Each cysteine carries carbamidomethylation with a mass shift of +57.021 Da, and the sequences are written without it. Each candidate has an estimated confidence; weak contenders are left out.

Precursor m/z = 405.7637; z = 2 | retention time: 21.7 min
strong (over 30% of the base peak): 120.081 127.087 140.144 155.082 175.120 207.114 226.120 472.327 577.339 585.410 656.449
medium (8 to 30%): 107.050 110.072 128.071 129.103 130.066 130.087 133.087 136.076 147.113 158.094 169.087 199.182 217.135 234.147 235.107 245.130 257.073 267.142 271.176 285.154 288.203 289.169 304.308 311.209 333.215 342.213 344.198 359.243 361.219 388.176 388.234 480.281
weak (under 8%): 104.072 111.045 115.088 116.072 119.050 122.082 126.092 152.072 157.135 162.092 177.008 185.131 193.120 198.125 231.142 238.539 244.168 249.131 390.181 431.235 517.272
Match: GPALLALR, probability 99%
Molecular formula: C37H67N11O9
Calculated monoisotopic mass: 809.5123 Da
Mass error: +0.6 ppm
Share of listed intensity explained: 38%
Backbone bonds with an ion: 6 of 7
Measured neutral mass: 809.513 Da
Order taken from the database: G1-P2
Assigned peaks:
ion	m/z
a2	127.087
b2	155.082
y1-NH3	158.094
y1	175.120
a3	198.125
b3	226.120
y2-NH3	271.176
y2	288.203
y3-NH3	342.213
y3	359.243
y4	472.327
y5	585.410
y6	656.449

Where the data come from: Enzyme: trypsin. Instrument: Q Exactive Plus; fragmentation: HCD.